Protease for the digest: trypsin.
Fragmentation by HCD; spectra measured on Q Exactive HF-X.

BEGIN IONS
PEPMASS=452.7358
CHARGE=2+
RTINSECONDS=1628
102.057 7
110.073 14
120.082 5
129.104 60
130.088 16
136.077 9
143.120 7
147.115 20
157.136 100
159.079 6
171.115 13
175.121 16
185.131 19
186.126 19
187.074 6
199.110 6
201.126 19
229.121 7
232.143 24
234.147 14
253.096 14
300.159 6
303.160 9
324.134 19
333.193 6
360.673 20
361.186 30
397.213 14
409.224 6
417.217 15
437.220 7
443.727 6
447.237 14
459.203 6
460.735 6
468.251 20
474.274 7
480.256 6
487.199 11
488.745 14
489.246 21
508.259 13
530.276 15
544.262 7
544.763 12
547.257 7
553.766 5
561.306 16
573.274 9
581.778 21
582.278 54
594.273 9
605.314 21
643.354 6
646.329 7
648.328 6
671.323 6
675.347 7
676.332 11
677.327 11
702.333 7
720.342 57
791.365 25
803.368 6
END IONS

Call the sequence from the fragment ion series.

The 2+ precursor ion, m/z 452.7358, has neutral mass 903.457 Da.

y-ion ladder, read starting at the C-terminus, from H2O plus a proton (19.018):
y1 147.115: +128.097 = K
y2 234.147: +87.032 = S
y3 397.213: +163.066 = Y
y4 468.251: +71.038 = A
y5 605.314: +137.063 = H
y6 720.342: +115.028 = D
From the last y ion to the intact peptide (MH+): 184.12 = maybe A + L/I; order not shown

b ladder from the N-terminus, baseline proton = 1.007:
b2 185.131: +184.124 = maybe A + L/I; order not shown
b3 300.159: +115.028 = D
b4 437.220: +137.061 = H
b5 508.259: +71.039 = A
b6 671.323: +163.064 = Y
Final b -> MH+ less water: 215.13 = maybe K + S; order not shown

These singly charged ions give only part of the sequence: [184.124 Da]DHAYSK.

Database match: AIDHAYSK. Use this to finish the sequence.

- AI: calculated 184.121, observed 184.124
Its calculated mass is 903.445 Da, and the precursor gives 903.457.

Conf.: 0.99
Interpreted peaks: 157.14 -> a2 | 129.10 -> y1-18 | 720.34 -> y6 | 605.31 -> y5 | 468.25 -> y4 | 147.12 -> y1 | 360.67 -> y6^2 | 201.13 -> internal-ID-28 | 324.13 -> internal-DHA | 185.13 -> b2 | 130.09 -> y1-17 | 417.22 -> y7^2 | 110.07 -> imm(H) | 397.21 -> y3 | 253.10 -> internal-DH | 234.15 -> y2 | 508.26 -> b5 | 487.20 -> internal-DHAY | 303.16 -> y5^2 | 136.08 -> imm(Y) | 229.12 -> internal-ID | 702.33 -> y6-18 | 437.22 -> b4 | 300.16 -> b3 | 443.73 -> prec-18^2 | 409.22 -> a4 | 459.20 -> internal-HAYS | 671.32 -> b6